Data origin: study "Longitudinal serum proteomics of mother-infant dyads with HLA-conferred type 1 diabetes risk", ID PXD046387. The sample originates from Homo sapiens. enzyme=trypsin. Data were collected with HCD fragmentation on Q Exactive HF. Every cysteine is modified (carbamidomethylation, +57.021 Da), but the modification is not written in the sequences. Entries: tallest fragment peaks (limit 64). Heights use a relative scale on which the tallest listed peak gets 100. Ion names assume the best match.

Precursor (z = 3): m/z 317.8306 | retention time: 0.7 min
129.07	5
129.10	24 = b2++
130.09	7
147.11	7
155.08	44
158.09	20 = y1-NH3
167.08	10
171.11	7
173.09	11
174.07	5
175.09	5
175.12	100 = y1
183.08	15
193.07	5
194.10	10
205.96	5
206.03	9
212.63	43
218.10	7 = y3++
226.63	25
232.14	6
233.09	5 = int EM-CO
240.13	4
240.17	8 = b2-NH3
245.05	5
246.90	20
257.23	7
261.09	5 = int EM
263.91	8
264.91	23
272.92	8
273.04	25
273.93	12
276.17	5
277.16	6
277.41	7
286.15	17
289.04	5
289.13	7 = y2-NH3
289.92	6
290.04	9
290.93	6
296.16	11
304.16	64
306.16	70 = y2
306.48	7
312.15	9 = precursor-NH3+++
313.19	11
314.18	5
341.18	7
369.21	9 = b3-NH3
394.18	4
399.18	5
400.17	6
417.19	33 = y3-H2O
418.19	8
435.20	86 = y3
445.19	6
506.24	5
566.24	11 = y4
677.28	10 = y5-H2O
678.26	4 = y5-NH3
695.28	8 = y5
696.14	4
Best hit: KKEMEMR
How sure: 99%
Modified residues: none
Formula: C38H70N12O12S2
Calculated monoisotopic mass: 950.4678 Da
Precursor mass error: +2.3 ppm
Explained intensity: 44%
Organism: Homo sapiens
Order not fixed by the main ion series: none